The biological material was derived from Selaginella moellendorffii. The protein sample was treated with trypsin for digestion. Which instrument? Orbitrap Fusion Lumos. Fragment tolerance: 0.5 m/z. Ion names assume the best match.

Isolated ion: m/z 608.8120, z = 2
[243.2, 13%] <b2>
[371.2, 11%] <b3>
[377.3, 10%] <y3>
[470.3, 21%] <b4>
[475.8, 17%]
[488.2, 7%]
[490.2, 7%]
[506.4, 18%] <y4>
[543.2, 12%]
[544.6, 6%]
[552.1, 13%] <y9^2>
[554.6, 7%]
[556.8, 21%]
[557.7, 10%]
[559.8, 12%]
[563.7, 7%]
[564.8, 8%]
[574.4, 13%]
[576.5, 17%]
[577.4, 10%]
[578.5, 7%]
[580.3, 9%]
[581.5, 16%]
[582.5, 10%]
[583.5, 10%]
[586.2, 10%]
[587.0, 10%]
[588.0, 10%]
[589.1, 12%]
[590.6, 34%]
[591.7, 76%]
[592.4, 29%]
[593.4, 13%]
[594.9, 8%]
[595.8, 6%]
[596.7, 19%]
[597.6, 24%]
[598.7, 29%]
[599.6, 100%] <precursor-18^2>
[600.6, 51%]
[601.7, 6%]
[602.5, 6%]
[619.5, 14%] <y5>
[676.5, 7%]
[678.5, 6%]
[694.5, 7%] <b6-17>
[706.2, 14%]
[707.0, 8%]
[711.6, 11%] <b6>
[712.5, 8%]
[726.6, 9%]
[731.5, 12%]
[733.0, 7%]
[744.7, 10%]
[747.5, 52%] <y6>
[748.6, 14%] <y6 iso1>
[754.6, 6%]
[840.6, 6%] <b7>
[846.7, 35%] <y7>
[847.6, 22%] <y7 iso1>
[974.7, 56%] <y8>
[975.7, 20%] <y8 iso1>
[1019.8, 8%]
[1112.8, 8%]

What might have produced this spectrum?
NQQVQLETEK
Match confidence: 99%

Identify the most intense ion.
For m/z 599.6, the assignment is precursor-18^2: the whole peptide after loss of water.

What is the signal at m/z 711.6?
At m/z 711.6: b6, corresponding to the first 6 residues (NQQVQL), charge 1+.

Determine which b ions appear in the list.
b2, b3, b4, b6 and b7.

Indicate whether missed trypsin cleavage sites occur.
Count: 0.